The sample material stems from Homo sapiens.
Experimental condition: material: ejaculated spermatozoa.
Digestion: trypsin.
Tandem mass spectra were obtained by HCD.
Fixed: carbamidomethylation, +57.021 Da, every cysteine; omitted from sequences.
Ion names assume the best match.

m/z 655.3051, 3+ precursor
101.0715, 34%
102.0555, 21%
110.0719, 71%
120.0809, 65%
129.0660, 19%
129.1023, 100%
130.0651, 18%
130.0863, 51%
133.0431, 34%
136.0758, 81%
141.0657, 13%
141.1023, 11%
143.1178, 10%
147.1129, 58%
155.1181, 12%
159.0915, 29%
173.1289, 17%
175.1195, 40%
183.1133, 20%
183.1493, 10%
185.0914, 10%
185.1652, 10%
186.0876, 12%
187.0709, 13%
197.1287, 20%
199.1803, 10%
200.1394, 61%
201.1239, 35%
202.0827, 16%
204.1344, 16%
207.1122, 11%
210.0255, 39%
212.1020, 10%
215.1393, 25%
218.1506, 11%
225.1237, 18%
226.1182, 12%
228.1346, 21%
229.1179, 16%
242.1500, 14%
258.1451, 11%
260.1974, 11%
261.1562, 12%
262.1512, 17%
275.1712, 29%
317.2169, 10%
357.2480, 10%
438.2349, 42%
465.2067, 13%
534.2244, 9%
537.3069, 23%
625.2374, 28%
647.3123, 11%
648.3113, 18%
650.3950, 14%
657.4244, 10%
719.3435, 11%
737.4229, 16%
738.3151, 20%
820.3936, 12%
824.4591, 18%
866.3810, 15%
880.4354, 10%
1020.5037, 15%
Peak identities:
| m/z | ion |
|---|---|
| 147.11 | y1+ |
| 218.15 | y2+ |
| 275.17 | y3+ |
| 438.23 | y4+ |
| 537.31 | y5+ |
| 650.40 | y6+ |
| 737.42 | y7+ |
| 824.46 | y8+ |
| 465.21 | b4+ |
| 625.24 | b5+ |
| 738.32 | b6+ |
| 866.38 | b7+ |
| 129.10 | y1-H2O+ |
| 130.09 | y1-NH3+ |
| 200.14 | y2-H2O+ |
| 201.12 | y2-NH3+ |
| 258.15 | y3-NH3+ |
| 187.07 | a2+ |
| 101.07 | Imm-Q |
| 110.07 | Imm-H |
| 133.04 | Imm-C(cam) |
| 136.08 | Imm-Y |
Match: (ac)-DGIHCLQCNSSLVYGAK [secure]
Modified residues: acetylation on the N-terminus | Molecular formula: C82H130N24O28S2 | Theoretical neutral mass: 1962.8928 Da | Precursor mass error: +0.4 ppm | Share of listed intensity explained: 53% | Cleavages seen: 12 of 16 | Protein: Zona pellucida-binding protein 1 (ZPBP, Q9BS86) | Residues the ladder does not order: D1-H4, C8-N9